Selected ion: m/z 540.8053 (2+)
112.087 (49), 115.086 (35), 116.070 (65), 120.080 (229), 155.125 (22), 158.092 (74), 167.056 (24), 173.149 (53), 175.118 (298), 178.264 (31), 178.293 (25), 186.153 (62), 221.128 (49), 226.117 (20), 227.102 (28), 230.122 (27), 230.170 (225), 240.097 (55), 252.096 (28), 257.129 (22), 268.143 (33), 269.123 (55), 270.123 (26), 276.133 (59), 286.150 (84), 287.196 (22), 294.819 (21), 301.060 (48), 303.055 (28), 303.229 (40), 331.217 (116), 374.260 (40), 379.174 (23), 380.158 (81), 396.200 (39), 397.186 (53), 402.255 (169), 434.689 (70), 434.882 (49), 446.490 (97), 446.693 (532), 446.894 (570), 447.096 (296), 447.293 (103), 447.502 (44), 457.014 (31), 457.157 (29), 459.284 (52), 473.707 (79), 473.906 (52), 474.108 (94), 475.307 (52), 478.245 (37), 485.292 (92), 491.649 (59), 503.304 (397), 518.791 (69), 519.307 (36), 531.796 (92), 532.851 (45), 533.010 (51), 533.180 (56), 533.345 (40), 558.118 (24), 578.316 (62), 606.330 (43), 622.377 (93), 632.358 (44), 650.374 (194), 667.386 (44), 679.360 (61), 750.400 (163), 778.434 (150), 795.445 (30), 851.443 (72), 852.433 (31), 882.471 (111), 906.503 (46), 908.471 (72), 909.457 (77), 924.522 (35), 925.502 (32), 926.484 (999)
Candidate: (+229.16)-TATFQQR (very strong, 98%)
PTMs: a TMT 6/10/11-plex tag on the N-terminus; Precursor error: +3.1 ppm; Intensity explained: 35%; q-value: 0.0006; Order taken from the database: none
Peak labels: 112.09 = imm R-17; 120.08 = imm F; 158.09 = y1-17; 175.12 = y1; 230.17 = whole tag; 286.15 = y2-17; 303.23 = a1; 331.22 = b1; 374.26 = a2; 402.26 = b2; 475.31 = a3; 485.29 = b3-18; 503.30 = b3; 531.80 = p-18^2; 578.32 = y4; 622.38 = a4; 632.36 = b4-18; 650.37 = b4; 679.36 = y5; 750.40 = y6; 778.43 = b5; 906.50 = b6

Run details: Organisms in this study: Homo sapiens and Rattus norvegicus. Digestion was done with Arg-C. MS instrument: Orbitrap Fusion Lumos | fragmentation: HCD.